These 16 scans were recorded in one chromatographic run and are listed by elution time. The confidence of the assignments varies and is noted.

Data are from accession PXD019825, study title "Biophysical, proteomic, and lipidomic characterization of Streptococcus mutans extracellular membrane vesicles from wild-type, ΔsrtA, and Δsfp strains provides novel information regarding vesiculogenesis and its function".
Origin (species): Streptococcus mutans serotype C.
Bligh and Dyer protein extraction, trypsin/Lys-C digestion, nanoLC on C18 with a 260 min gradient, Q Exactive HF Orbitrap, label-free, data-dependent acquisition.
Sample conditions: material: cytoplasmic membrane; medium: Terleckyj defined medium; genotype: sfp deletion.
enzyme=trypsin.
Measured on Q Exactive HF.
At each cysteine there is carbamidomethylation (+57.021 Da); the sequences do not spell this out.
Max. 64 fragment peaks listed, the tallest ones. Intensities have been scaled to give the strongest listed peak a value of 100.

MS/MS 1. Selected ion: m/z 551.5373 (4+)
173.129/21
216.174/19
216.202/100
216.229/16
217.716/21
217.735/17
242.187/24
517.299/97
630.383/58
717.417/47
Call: IKVTTDQNHFSGGTSIEQLK 60%
Marked peaks: 242.19 [b2] | 517.30 [y4] | 630.38 [y5] | 717.42 [y6]

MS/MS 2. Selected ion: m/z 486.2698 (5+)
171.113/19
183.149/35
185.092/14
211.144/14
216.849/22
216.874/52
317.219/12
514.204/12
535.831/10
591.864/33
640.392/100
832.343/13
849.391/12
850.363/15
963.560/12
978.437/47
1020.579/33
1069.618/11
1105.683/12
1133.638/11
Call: AVEMDRFNGKPLISRPVAEGIK 90%
Chemical formula: C107H179N31O31S
Marked peaks: 171.11 [b2] | 317.22 [y3] | 591.86 [y11++] | 640.39 [y12++] | 849.39 [b7]

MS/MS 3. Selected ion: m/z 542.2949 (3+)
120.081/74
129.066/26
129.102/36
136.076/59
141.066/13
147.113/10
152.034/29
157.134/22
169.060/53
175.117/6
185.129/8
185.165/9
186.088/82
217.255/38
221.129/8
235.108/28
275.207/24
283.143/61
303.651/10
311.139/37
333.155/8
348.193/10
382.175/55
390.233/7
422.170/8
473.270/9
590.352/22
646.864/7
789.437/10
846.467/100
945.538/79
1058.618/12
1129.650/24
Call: GQFYAIVGAQSLDKK 99%
Chemical formula: C74H117N19O22
Taxon: Streptococcus mutans
Marked peaks: 120.08 [immonium F] | 129.07 [internal-GA] | 129.10 [y1-H2O] | 136.08 [immonium Y] | 147.11 [y1] | 157.13 [internal-AI-CO] | 169.06 [b2-NH3] | 185.13 [internal-AI] | 186.09 [b2] | 235.11 [internal-YA] | 275.21 [y2] | 283.14 [internal-FY-CO] | 311.14 [internal-FY] | 333.16 [b3] | 348.19 [internal-YAI] | 382.18 [internal-FYA] | 390.23 [y3] | 473.27 [y9++] | 590.35 [y5] | 646.86 [y12++] | 789.44 [y7] | 846.47 [y8] | 945.54 [y9] | 1058.62 [y10] | 1129.65 [y11]

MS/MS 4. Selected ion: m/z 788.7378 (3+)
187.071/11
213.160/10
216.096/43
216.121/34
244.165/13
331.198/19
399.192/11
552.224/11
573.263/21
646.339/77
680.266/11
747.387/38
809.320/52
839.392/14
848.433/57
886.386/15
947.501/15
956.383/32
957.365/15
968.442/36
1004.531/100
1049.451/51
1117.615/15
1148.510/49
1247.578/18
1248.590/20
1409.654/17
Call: NKNIDGDEYVVIGVTTPETATK 90%
Chemical formula: C102H166N26O38
Taxon: Streptococcus mutans
Marked peaks: 213.16 [internal-VI] | 646.34 [y6] | 747.39 [y7] | 848.43 [y8] | 886.39 [b8] | 947.50 [y9] | 1004.53 [y10] | 1049.45 [b9] | 1117.62 [y11] | 1148.51 [b10] | 1247.58 [b11] | 1248.59 [b11 isotope]

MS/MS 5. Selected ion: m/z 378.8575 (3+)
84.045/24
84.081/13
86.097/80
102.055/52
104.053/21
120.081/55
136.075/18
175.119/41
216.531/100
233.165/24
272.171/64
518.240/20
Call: FLGGIEDMPR 90%
Chemical formula: C50H79N13O15S
Taxon: Streptococcus mutans
Marked peaks: 84.05 [immonium E-H2O] | 86.10 [immonium L/I] | 102.06 [immonium E] | 104.05 [immonium M] | 120.08 [immonium F] | 175.12 [y1] | 233.17 [a2] | 272.17 [y2] | 518.24 [y4]

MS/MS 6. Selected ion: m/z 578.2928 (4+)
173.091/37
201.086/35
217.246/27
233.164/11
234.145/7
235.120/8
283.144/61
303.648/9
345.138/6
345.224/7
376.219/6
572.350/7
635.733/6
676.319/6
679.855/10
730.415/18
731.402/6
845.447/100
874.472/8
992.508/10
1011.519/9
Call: AELFSQEFPHIHVVQGDGTAK 90%
Chemical formula: C104H156N28O32
Taxon: Streptococcus mutans
Marked peaks: 173.09 [a2] | 201.09 [b2] | 345.14 [internal-SQE] | 376.22 [y4] | 676.32 [b6] | 679.86 [y13++] | 874.47 [y9] | 1011.52 [y10]

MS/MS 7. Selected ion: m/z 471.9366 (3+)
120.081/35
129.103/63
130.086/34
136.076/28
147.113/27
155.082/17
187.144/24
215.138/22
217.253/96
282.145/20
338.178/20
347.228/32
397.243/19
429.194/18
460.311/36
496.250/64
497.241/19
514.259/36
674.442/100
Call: QAVTNPETILSIK 90%
Chemical formula: C62H108N16O21
Taxon: Streptococcus mutans
Marked peaks: 129.10 [y1-H2O] | 130.09 [y1-NH3] | 147.11 [y1] | 187.14 [internal-TI-CO] | 215.14 [internal-TI] | 282.15 [b3-NH3] | 347.23 [y3] | 460.31 [y4] | 496.25 [b5-H2O] | 514.26 [b5] | 674.44 [y6]

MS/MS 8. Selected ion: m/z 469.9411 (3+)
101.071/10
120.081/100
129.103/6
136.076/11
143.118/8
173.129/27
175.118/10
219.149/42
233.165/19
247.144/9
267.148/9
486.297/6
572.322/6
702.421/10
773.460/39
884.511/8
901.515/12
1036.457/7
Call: VFFLQALNATKR 90%
Chemical formula: C66H106N18O16
Taxon: Streptococcus mutans
Marked peaks: 101.07 [immonium Q] | 120.08 [immonium F] | 175.12 [y1] | 219.15 [a2] | 247.14 [b2] | 702.42 [y6] | 773.46 [y7] | 901.52 [y8]

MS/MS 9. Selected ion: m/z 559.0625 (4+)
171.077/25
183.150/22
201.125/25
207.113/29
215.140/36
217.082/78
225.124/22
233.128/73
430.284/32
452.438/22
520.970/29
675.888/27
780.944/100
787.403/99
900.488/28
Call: ELGIPYPLEGVKPPTPDRVR 60%
Marked peaks: 215.14 [a2] | 225.12 [b2-H2O] | 430.28 [y3] | 520.97 [y14+++] | 675.89 [y12++] | 780.94 [y14++]

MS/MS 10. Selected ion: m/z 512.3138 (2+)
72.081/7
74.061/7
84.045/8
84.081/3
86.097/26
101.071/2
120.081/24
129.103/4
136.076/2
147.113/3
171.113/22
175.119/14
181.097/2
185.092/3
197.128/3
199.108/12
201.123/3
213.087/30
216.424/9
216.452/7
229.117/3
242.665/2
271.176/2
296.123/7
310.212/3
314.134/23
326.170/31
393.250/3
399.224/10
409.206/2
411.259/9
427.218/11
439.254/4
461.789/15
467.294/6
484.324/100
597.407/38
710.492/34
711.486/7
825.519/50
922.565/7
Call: TPDLLPVLR 99%
Chemical formula: C47H82N12O13
Taxon: Streptococcus mutans
Marked peaks: 72.08 [immonium V] | 74.06 [a1] | 86.10 [immonium L/I] | 171.11 [a2] | 175.12 [y1] | 181.10 [b2-H2O] | 185.09 [internal-PD-CO] | 197.13 [internal-PV] | 199.11 [b2] | 201.12 [internal-DL-CO] | 213.09 [internal-PD] | 229.12 [internal-DL] | 242.67 [y4++] | 271.18 [y2-NH3] | 296.12 [b3-H2O] | 310.21 [internal-LPV] | 314.13 [b3] | 326.17 [internal-PDL] | 399.22 [a4] | 409.21 [b4-H2O] | 427.22 [b4] | 439.25 [internal-PDLL] | 461.79 [y8++] | 467.29 [y4-NH3] | 484.32 [y4] | 597.41 [y5] | 710.49 [y6] | 825.52 [y7] | 922.57 [y8]

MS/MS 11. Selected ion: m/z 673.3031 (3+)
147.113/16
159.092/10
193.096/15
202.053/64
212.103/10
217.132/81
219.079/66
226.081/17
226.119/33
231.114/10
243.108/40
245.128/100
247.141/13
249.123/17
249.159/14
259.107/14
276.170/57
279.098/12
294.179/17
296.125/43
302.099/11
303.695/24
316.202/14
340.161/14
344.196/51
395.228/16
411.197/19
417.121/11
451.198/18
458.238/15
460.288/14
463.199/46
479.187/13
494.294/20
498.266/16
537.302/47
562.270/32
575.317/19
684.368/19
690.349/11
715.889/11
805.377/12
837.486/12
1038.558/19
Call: AM(+15.99)PFVNQNDDDAFKIYN 90%
Chemical formula: C89H128N22O30S
Taxon: Streptococcus mutans
Marked peaks: 219.08 [b2] | 279.10 [y2-NH3] | 296.13 [y2] | 302.10 [internal-DDA] | 344.20 [internal-PFV] | 458.24 [internal-PFVN] | 460.29 [internal-AFKI] | 463.20 [b4] | 537.30 [y4] | 562.27 [b5] | 684.37 [y5]

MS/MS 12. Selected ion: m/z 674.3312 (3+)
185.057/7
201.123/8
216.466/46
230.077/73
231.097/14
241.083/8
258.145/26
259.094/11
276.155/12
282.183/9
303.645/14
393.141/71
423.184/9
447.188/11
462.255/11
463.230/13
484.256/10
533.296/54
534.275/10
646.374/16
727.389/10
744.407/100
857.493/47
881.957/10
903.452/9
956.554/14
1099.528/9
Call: EELNVRDFNEEIASVEK 90%
Chemical formula: C86H137N23O33
Taxon: Streptococcus mutans
Marked peaks: 231.10 [a2] | 241.08 [b2-H2O] | 258.15 [y2-H2O] | 259.09 [b2] | 276.16 [y2] | 462.26 [y4] | 533.30 [y5] | 646.37 [y6] | 881.96 [y15++] | 1099.53 [b9-H2O]
Probably co-isolated: DNYVIPLAMANK (2+, m/z 674.85): 230.08 [b2] | 393.14 [b3] | 534.28 [y5] | 744.41 [y7] | 857.49 [y8]

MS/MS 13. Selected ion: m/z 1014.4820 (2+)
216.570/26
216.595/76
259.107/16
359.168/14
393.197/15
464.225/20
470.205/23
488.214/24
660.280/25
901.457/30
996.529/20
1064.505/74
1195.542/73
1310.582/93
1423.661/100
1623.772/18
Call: EFGATVIDMGGGQTTVASMR 90%
Chemical formula: C84H138N24O30S2
Taxon: Streptococcus mutans
Marked peaks: 259.11 [b2-H2O] | 464.23 [y4] | 488.21 [b5-H2O] | 1064.51 [y11] | 1195.54 [y12] | 1310.58 [y13] | 1423.66 [y14] | 1623.77 [y16]

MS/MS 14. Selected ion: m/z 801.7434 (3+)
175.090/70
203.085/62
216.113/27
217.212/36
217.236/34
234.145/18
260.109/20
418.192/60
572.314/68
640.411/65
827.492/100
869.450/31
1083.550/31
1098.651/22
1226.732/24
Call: MAGWGEDTSEIKTGIPAALTLNK 60%
Marked peaks: 175.09 [a2] | 203.09 [b2] | 260.11 [b3] | 827.49 [y8] | 1098.65 [y11] | 1226.73 [y12]

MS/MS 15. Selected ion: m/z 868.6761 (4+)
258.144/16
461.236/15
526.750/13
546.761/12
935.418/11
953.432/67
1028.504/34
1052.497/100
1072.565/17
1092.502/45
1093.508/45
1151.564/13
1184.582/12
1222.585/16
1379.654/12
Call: ATADVAHDTAVVAYANDSEAAENLKEQLLANEK 60%
Marked peaks: 258.14 [y2-H2O] | 461.24 [y4] | 526.75 [b11++] | 935.42 [b10-H2O] | 953.43 [b10] | 1052.50 [b11] | 1151.56 [b12] | 1222.59 [b13]

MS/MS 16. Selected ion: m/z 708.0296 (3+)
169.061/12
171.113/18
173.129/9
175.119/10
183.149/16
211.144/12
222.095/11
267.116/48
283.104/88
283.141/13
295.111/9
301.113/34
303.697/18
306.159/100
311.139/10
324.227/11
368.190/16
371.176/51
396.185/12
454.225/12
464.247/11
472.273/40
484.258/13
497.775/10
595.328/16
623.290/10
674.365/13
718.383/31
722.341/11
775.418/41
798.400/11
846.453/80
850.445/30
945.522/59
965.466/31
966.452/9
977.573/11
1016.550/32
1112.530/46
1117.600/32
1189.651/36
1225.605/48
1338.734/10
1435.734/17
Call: EGNLICPILFDKVTTDMR 99%
Chemical formula: C92H152N24O29S2
Taxon: Streptococcus mutans
Marked peaks: 169.06 [b2-H2O] | 175.12 [y1] | 183.15 [internal-PI-CO] | 211.14 [internal-PI] | 283.10 [b3-H2O] | 301.11 [b3] | 306.16 [y2] | 324.23 [internal-PIL] | 371.18 [internal-ICP] | 396.19 [b4-H2O] | 484.26 [internal-LICP] | 623.29 [y5] | 718.38 [y12++] | 722.34 [y6] | 798.40 [y13++] | 850.45 [y7] | 965.47 [y8] | 1112.53 [y9] | 1225.61 [y10] | 1338.73 [y11] | 1435.73 [y12]
Probably co-isolated: GIETAVATAVDELK (2+, m/z 708.88): 171.11 [b2] | 775.42 [y7] | 846.45 [y8] | 945.52 [y9] | 1117.60 [y11]